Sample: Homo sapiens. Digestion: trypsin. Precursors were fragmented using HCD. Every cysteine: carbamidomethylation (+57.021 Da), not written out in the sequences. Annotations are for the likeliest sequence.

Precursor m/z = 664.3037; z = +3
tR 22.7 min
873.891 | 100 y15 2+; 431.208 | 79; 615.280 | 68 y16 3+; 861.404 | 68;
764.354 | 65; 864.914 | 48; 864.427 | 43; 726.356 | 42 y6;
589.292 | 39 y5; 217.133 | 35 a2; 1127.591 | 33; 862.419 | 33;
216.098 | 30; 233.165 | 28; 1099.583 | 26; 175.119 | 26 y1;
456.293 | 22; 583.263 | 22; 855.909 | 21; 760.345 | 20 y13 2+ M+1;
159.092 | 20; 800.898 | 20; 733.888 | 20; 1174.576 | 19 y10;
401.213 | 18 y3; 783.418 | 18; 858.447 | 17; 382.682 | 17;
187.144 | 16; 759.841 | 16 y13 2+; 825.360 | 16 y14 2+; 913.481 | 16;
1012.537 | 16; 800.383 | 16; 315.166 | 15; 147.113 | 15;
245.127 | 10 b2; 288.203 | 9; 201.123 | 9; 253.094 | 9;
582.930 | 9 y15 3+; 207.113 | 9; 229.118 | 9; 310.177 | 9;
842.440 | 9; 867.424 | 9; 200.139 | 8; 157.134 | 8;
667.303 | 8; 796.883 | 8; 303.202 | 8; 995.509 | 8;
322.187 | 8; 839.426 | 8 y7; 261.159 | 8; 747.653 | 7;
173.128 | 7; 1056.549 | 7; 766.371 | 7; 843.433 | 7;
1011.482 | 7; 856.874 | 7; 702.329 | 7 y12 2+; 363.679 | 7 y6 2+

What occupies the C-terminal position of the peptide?
That is arginine (R).

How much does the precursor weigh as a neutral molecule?
Neutral mass: 1989.889 Da; formula: (m/z − 1.00728) × 3.

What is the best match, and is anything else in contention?
#1 FPPMDNDSTFLHSTPER - 99%